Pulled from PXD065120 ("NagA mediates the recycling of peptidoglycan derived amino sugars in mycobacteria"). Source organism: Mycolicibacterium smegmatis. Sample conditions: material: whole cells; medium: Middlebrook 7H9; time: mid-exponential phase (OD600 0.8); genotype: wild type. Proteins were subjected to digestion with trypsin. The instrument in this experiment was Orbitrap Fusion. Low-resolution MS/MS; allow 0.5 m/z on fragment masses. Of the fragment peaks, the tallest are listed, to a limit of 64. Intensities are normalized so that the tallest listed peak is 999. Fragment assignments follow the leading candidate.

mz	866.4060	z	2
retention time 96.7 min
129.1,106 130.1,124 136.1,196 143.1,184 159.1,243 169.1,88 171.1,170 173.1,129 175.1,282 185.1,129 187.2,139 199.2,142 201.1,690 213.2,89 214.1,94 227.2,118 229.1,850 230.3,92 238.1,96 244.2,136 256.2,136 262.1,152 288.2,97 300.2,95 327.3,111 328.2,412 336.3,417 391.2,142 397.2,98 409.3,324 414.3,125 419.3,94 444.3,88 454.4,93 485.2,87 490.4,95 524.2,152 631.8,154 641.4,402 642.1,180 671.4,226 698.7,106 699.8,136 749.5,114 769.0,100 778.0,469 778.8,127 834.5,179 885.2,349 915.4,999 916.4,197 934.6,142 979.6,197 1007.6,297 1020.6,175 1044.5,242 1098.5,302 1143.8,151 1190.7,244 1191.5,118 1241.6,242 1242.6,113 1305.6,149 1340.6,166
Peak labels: Y immonium = 136.1, y1 = 175.1, a2 = 201.1, b2 = 229.1, a3 = 300.2, b3 = 328.2, y3-18 = 391.2, y3 = 409.3, y4 or b5-17 = 524.2, y5 or b6-17 = 671.4, y7 = 915.4, y7 iso1 = 916.4, y8 = 1044.5, y10 = 1305.6
Possible identities: {"DLVVNM(ox)EPFFDAYR": "99%"}
Modifications: oxidation on M6 | Precursor mass error: +0.0 ppm | Explained intensity: 38% | Cleavages seen: 7 of 13 | Source protein: succinate dehydrogenase (sdhB, I7G4J1) | Precursor neutral mass: 1730.797 Da | Residues the ladder does not order: D1-L2, N5-M6, P8-D11, A12-Y13